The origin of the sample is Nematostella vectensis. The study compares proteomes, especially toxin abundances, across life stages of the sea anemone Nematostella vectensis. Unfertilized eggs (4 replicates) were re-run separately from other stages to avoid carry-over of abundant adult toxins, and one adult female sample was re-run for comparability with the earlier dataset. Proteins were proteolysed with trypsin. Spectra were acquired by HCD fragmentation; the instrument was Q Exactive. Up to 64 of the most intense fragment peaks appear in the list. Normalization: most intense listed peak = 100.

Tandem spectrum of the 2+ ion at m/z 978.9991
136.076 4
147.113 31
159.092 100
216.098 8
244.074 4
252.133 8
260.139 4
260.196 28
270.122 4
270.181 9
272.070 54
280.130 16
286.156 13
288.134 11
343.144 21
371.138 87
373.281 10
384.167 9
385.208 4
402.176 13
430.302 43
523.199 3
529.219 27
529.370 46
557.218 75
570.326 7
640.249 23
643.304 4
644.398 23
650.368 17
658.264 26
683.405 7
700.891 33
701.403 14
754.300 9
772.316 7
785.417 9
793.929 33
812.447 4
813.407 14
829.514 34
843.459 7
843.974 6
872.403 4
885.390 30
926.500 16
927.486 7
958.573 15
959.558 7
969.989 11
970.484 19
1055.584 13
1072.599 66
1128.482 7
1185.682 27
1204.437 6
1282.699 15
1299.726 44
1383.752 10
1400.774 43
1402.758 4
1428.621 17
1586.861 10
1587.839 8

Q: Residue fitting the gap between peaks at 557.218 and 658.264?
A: With a residue mass of 101.048, threonine (T) matches the gap of 101.046.

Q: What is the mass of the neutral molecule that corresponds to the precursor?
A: In daltons, 1955.984, from (m/z − 1.00728) × 2.

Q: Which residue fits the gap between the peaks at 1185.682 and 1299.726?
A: Between the peaks lies a gap of 114.044, matching asparagine (N), for which the residue mass is 114.043.

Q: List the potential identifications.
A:
- (-17.03)-QC(+57.02)VWTNINEGKDVGLIK [99%]

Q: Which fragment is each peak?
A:
* 159.09 = imm(W)
* 371.14 = b3
* 557.22 = b4
* 1072.60 = y10
* 272.07 = b2
* 529.37 = y5
* 1299.73 = y12
* 1400.77 = y13
* 430.30 = y4
* 829.51 = y8
* 700.89 = y13^2
* 793.93 = y14^2
* 147.11 = y1
* 885.39 = b7
* 260.20 = y2
* 1185.68 = y11
* 529.22 = a4
* 658.26 = b5
* 640.25 = b5-18
* 644.40 = y6
* 343.14 = a3
* 970.48 = precursor-17^2
* 1428.62 = b12
* 650.37 = y12^2
* 1282.70 = y12-17
* 286.16 = internal VW
* 402.18 = internal WTN
* 969.99 = precursor-18^2
* 288.13 = internal WT
* 1586.86 = y14
* 1383.75 = y13-17
* 373.28 = y3
* 754.30 = b6-18
* 384.17 = internal WTN-18
* 785.42 = y14-17^2
* 270.18 = internal VGL
* 216.10 = internal TN
* 1128.48 = b9
* 843.46 = y15^2
* 244.07 = a2
* 270.12 = internal WT-18
* 260.14 = internal WT-28
* 385.21 = internal DVGL

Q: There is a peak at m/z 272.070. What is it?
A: Peak m/z 272.070 -> b2: the first 2 residues (QC), charge 1+.

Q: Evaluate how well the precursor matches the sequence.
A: The error is +3.1 ppm relative to the theoretical m/z of 978.9960.

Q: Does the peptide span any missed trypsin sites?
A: Uncut after K11; total 1.